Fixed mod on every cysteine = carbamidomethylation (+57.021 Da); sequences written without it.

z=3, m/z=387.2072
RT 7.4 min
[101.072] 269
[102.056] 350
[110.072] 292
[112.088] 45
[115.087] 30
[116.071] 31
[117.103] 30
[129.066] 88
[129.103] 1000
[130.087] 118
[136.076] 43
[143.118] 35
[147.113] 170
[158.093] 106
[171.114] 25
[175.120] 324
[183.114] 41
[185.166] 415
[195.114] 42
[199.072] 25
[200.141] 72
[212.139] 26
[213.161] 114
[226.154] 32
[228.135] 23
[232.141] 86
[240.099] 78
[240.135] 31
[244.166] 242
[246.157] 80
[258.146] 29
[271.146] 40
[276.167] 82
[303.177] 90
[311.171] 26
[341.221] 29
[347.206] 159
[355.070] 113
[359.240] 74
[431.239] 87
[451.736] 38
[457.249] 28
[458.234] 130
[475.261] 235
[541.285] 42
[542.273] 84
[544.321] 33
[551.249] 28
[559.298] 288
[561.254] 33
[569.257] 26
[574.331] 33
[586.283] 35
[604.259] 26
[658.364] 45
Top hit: KAEEQVQATR
Match confidence: secure, 99%
Mods: none
Cleavages seen: 6 of 9
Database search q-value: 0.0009
Protein: Tax1-binding protein 1 (TAX1BP1, Q86VP1)
Location: 358-367
Organism: Homo sapiens
Neutral mass: 1158.600 Da
Residues the ladder does not order: K1-A2, E3-Q5
Identified fragments: 102.06: Imm-E | 175.12: y1 | 101.07: Imm-Q | 475.26: y4 | 347.21: y3 | 458.23: y4-NH3 | 158.09: y1-NH3 | 276.17: y2 | 200.14: b2 | 112.09: Imm-R-NH3 | 183.11: b2-NH3 | 586.28: b5 | 574.33: y5 | 457.25: y4-H2O | 311.17: b3-H2O | 569.26: b5-NH3

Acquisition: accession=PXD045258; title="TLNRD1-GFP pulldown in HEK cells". Organism(s): Homo sapiens. Sample conditions: strain: HEK293T; material: cell lysate; genotype: transient expression of GFP; treatment: GFP bait (control); medium: DMEM with 10% fetal bovine serum; extract: GFP-Trap pulldown. The proteins were cleaved with trypsin. How were the spectra acquired? On Orbitrap Fusion Lumos, using HCD.